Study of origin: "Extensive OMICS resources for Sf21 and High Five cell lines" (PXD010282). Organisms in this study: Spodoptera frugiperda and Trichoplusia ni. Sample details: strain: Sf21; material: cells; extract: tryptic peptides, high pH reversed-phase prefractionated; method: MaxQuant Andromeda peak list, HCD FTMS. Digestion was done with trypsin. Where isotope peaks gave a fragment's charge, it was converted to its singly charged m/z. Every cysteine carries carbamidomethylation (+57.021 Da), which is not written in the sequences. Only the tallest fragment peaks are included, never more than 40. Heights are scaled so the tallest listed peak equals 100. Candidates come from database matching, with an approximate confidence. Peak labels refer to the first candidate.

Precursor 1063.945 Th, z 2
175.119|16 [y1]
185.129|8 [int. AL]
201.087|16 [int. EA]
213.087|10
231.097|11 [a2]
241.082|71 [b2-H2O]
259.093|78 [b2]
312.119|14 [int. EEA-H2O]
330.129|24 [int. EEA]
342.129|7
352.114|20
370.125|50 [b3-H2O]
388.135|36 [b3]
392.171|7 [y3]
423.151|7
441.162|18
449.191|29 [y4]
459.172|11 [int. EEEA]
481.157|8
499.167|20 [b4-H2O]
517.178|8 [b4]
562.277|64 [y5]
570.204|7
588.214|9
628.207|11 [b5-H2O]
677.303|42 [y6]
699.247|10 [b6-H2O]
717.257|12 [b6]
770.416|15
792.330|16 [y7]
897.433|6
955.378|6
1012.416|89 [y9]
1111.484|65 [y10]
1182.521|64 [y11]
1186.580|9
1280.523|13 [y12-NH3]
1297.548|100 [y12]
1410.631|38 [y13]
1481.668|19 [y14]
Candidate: EEEEEALN(deam)AVGYDDIGGCR - high
Chemical formula: C86H131N23O38S
Calculated mass: 2125.8746 Da
Explained intensity: 89%
Cleavages seen: 15 of 18
Precursor neutral mass: 2125.875 Da